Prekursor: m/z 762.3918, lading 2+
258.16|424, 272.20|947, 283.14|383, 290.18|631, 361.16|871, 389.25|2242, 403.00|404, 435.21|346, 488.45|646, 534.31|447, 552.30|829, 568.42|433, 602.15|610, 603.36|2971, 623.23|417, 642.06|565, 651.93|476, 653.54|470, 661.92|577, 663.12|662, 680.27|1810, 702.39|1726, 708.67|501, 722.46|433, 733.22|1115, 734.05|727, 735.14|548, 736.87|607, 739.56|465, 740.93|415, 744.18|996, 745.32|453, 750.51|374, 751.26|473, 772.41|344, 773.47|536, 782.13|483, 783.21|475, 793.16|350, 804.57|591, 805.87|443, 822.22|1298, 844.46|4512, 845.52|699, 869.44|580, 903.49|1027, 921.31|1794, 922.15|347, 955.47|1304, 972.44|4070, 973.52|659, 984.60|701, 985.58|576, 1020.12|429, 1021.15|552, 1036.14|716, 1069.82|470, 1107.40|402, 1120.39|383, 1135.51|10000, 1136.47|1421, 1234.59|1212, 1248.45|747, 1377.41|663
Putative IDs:
1. MSAVYQAAVDVIEK, probability 0.99
Calculated mass: 1522.7701 Da
Matched intensity: 72%
Bonds covered: 10 of 13
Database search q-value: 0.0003
Assignments: {"258.16": "y2-H2O", "272.20": "b3-H2O", "290.18": "b3", "361.16": "a4", "389.25": "y3 or b4", "488.45": "y4", "534.31": "b5-H2O", "552.30": "b5", "603.36": "y5", "653.54": "y12^2+", "663.12": "b6-NH3", "680.27": "b6", "702.39": "y6", "733.22": "b7-H2O", "751.26": "b7", "773.47": "y7", "822.22": "b8", "844.46": "y8", "845.52": "y8 iso1", "903.49": "b9-H2O", "921.31": "b9", "922.15": "b9 iso1", "955.47": "y9-NH3", "972.44": "y9", "973.52": "y9 iso1", "1135.51": "y10", "1136.47": "y10 iso1", "1234.59": "y11", "1248.45": "b12"}

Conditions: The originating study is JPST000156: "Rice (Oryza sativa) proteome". The sample comes from Oryza sativa. Protease for the digest: trypsin. Instrument: LTQ Orbitrap. The fragment scans are low resolution (about ±0.5 m/z).